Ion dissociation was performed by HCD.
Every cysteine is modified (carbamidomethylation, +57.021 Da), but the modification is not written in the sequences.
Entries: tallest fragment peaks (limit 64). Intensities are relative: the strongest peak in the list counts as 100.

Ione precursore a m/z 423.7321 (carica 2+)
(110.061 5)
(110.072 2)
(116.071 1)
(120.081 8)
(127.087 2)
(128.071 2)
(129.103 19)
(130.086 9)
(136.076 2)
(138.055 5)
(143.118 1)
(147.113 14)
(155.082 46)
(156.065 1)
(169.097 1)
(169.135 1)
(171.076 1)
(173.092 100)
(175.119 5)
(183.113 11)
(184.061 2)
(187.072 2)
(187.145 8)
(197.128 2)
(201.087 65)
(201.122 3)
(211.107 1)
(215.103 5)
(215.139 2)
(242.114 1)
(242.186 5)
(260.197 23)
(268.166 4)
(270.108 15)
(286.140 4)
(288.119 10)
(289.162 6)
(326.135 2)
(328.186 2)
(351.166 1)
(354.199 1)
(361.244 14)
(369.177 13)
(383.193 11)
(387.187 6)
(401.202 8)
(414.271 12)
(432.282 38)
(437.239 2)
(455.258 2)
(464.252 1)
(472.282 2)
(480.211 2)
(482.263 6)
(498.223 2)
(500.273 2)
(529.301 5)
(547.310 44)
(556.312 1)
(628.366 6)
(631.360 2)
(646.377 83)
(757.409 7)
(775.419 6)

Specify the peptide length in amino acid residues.
Its length is 8 residues.

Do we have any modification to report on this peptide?
Negative.

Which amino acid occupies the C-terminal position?
Lysine, symbol K.

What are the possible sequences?
1. AEVDATLK | 0.99

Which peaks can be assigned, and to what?
129.10 -> y1-H2O, 130.09 -> y1-NH3, 147.11 -> y1, 173.09 -> a2, 187.07 -> DA internal, 187.15 -> TL-CO internal, 197.13 -> TL-H2O internal, 201.09 -> b2, 215.10 -> VD internal, 215.14 -> TL internal, 242.19 -> y2-H2O, 260.20 -> y2, 270.11 -> DAT-H2O internal, 286.14 -> VDA internal, 288.12 -> DAT internal, 361.24 -> y3, 387.19 -> VDAT internal, 401.20 -> DATL internal, 414.27 -> y4-H2O, 432.28 -> y4, 529.30 -> y5-H2O, 547.31 -> y5, 628.37 -> y6-H2O, 646.38 -> y6, 757.41 -> y7-H2O, 775.42 -> y7

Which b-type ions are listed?
b2.

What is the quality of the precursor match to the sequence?
Theoretical m/z = 423.7320, thus error = +0.2 ppm.